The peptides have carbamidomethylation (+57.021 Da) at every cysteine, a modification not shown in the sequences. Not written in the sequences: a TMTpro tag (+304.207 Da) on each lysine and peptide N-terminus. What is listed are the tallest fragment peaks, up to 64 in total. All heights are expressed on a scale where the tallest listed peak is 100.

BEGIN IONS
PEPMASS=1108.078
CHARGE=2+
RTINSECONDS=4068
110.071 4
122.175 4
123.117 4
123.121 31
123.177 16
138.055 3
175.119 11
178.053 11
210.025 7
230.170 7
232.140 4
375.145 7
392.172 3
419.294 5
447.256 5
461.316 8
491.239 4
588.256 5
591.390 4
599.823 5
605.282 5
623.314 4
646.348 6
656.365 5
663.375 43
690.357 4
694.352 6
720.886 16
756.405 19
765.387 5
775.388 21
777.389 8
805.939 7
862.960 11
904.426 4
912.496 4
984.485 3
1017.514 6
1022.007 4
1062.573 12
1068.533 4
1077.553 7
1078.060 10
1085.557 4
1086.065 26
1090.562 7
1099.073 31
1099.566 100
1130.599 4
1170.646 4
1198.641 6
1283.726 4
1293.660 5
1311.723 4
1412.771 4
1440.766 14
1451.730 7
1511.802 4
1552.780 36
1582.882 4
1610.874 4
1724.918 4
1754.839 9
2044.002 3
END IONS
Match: RSDTGTYIIEAVNVCGR
Match confidence: high
Next best: none close
Modified residues: only the fixed ones; Molecular formula: C87[13C]7H156N26[15N]2O31S; Calculated monoisotopic mass: 2214.1388 Da; Share of listed intensity explained: 69%; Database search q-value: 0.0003; Protein: Titin (Ttn, A2ASS6); Position in protein: 15544-15560; Precursor neutral mass: 2214.141 Da
Peak labels: 175.119 y1; 232.140 y2; 375.145 y3-NH3; 392.172 y3; 461.316 b1; 491.239 y4; 588.256 y5-NH3; 599.823 b8 2+; 605.282 y5; 646.348 b3-NH3; 656.365 b9 2+; 663.375 b3; 720.886 b10 2+; 756.405 b11 2+; 775.388 y7; 805.939 b12 2+; 862.960 b13 2+; 904.426 y8; 912.496 b14 2+; 1017.514 y9; 1068.533 b7-NH3; 1085.557 b7; 1099.073 precursor-H2O 2+; 1099.566 precursor-NH3 2+; 1130.599 y10; 1170.646 a8; 1198.641 b8; 1283.726 a9; 1293.660 y11; 1311.723 b9; 1412.771 a10; 1440.766 b10; 1451.730 y13; 1511.802 b11; 1552.780 y14; 1582.882 a12; 1610.874 b12; 1724.918 b13; 1754.839 y16

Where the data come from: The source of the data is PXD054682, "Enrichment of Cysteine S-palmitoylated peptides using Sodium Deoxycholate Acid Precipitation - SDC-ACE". Species in the dataset: Acyrthosiphon pisum and Mus musculus. The sample: material: tissue membrane protein fraction (pooled TMT mix of six tissues); tmt channels: kidney, heart, brain, liver, brown adipose tissue, white adipose tissue (2 replicates each), tissue mixture; extract: SDC-ACE enriched de-palmitoylated peptides; method: TMTpro labelling, high pH RP fractionation, Orbitrap Exploris 480, HCD; fraction: high pH fraction 05. The protease used was trypsin. Fragmentation = HCD.